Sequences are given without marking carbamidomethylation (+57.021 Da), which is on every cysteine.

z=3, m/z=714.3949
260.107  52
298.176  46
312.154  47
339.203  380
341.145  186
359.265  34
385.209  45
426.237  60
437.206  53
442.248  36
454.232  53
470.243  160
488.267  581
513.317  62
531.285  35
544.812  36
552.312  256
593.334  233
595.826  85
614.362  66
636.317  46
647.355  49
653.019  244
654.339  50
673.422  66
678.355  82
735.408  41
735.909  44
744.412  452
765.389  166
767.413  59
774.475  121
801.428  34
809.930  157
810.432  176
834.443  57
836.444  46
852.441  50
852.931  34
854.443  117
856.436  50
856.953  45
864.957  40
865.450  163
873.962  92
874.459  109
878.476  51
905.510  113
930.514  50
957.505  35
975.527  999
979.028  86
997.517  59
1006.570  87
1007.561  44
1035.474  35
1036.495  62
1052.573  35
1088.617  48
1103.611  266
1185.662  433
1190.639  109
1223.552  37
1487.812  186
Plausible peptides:
* AIPIQMPSLSPTMTEGKIVK: 99%
Mods: none
Elemental formula: C95H165N23O28S2
Monoisotopic mass: 2140.1636 Da
Share of listed intensity explained: 47%
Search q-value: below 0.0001
Precursor neutral mass: 2140.163 Da
Order not shown by the fragments: A1-I2, P7-L9, E15-K17, I18-K20
Assigned peaks:
260.107  52 "?"
298.176  46 "internal PSL"
312.154  47 "?"
339.203  380 "internal PIQ"
341.145  186 "?"
359.265  34 "y3+"
385.209  45 "internal PSLS"
426.237  60 "?"
437.206  53 "?"
442.248  36 "?"
454.232  53 "?"
470.243  160 "internal PIQM"
488.267  581 "?"
513.317  62 "?"
531.285  35 "?"
544.812  36 "?"
552.312  256 "y10++"
593.334  233 "?"
595.826  85 "y11++"
614.362  66 "?"
636.317  46 "?"
647.355  49 "?"
653.019  244 "y18+++"
654.339  50 "?"
673.422  66 "y6+"
678.355  82 "?"
735.408  41 "y14-H2O++"
735.909  44 "y14-H2O++ 13C"
744.412  452 "y14++"
765.389  166 "?"
767.413  59 "?"
774.475  121 "y7+"
801.428  34 "y15-NH3++"
809.930  157 "y15++"
810.432  176 "y15++ 13C"
834.443  57 "?"
836.444  46 "?"
852.441  50 "?"
852.931  34 "?"
854.443  117 "?"
856.436  50 "?"
856.953  45 "?"
864.957  40 "y16-H2O++"
865.450  163 "y16-NH3++"
873.962  92 "y16++"
874.459  109 "y16++ 13C"
878.476  51 "?"
905.510  113 "y8+"
930.514  50 "y17++"
957.505  35 "?"
975.527  999 "?"
979.028  86 "y18++"
997.517  59 "?"
1006.570  87 "y9+"
1007.561  44 "?"
1035.474  35 "?"
1036.495  62 "?"
1052.573  35 "?"
1088.617  48 "?"
1103.611  266 "y10+"
1185.662  433 "?"
1190.639  109 "y11+"
1223.552  37 "?"
1487.812  186 "y14+"
Another precursor seems to contribute: NEPLPLSFVQER [z=2] - b3+ 341.145, b4+ 454.232, y4+ 531.285, y5+ 678.355, y6+ 765.389, y7+ 878.476, y8+ 975.527, y9+ 1088.617, y10+ 1185.662

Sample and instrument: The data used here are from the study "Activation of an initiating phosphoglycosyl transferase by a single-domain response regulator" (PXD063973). Taxonomy: Myxococcus xanthus DK 1622. Recorded for this sample: strain: DK1622 background; material: cells. Proteolysis was carried out with trypsin. Precursors were fragmented using HCD; instrument: Orbitrap Exploris 480.